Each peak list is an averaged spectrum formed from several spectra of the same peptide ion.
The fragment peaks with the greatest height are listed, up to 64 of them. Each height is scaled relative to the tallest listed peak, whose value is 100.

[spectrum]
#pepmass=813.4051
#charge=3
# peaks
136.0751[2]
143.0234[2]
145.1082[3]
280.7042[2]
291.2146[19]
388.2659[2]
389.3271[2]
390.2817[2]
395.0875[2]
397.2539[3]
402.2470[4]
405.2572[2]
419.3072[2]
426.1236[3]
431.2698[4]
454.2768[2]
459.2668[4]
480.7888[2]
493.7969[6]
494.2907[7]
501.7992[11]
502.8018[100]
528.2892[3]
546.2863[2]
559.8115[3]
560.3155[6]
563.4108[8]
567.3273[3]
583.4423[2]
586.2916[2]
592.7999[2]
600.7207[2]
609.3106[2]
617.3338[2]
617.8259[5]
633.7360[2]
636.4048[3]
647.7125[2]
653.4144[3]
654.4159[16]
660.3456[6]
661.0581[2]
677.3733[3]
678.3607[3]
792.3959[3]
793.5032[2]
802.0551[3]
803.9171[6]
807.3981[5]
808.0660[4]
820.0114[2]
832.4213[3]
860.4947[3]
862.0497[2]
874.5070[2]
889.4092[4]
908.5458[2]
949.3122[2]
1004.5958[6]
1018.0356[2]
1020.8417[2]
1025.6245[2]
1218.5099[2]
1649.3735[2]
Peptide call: [+144.1021]-NSLSNDNSLDDDPNTEK[+144.1021]K[+144.1021] (prob. 99%)
Modifications: an iTRAQ 4-plex tag on the N-terminus, an iTRAQ 4-plex tag on K17 and an iTRAQ 4-plex tag on K18; Formula: C91[13C]9H164N27[15N]3O40; Calculated monoisotopic mass: 2437.1934 Da; Cleavages seen: 11 of 17; Order not shown by the fragments: N1-L3, S4-N5, S8-D10, T15-E16
Labelled peaks: 145.11 [cleaved tag], 291.21 [y_1], 397.25 [y_4++], 402.25 [int. EK[+144.1021]], 431.27 [a_3], 454.28 [y_5++], 459.27 [b_3], 493.80 [y_6-H2O++], 494.29 [y_6-NH3++], 502.80 [y_6++], 528.29 [b_4-H2O], 560.32 [y_7++], 563.41 [y_2], 609.31 [y_8-NH3++], 617.33 [int. NTEK[+144.1021]], 617.83 [y_8++], 660.35 [b_5], 793.50 [y_4], 807.40 [precursor-H2O+++], 832.42 [y_12++], 889.41 [b_7], 1004.60 [y_6]

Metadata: The sample material stems from Plasmodium falciparum. Spectra were acquired by HCD fragmentation.